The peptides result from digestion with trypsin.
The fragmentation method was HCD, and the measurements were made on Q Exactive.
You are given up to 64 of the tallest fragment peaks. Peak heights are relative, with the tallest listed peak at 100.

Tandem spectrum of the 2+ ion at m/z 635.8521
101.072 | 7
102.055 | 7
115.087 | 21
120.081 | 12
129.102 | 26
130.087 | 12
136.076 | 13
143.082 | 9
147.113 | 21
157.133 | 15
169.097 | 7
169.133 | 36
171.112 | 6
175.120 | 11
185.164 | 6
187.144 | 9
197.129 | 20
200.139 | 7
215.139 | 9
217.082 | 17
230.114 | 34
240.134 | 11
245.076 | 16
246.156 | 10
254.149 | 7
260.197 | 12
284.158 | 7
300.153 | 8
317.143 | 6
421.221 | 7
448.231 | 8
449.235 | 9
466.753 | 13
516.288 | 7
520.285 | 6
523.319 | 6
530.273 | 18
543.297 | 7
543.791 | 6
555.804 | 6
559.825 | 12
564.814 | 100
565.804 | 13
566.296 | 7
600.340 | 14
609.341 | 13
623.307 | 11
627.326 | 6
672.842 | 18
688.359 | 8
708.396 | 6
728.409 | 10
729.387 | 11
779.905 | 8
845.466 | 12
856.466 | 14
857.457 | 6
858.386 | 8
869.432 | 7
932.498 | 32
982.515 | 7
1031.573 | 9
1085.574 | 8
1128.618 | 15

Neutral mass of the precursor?
1269.690 Da, from (m/z − 1.00728) × 2.

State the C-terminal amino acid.
It is lysine (K).

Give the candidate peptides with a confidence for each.
AAPVSHVWYLK [0.99]

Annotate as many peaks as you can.
564.814 = y9 2+; 932.498 = y7; 129.102 = y1-H2O; 147.113 = y1; 115.087 = a2; 1128.618 = y9; 466.753 = y7 2+; 136.076 = Imm-Y; 609.341 = y4; 845.466 = y6; 130.087 = y1-NH3; 260.197 = y2; 240.134 = b3; 143.082 = b2; 1031.573 = y8; 421.221 = int. PVSH; 284.158 = int. PVS; 516.288 = y8 2+; 520.285 = int. PVSHV; 555.804 = y9-H2O 2+

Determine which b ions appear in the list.
b2 and b3.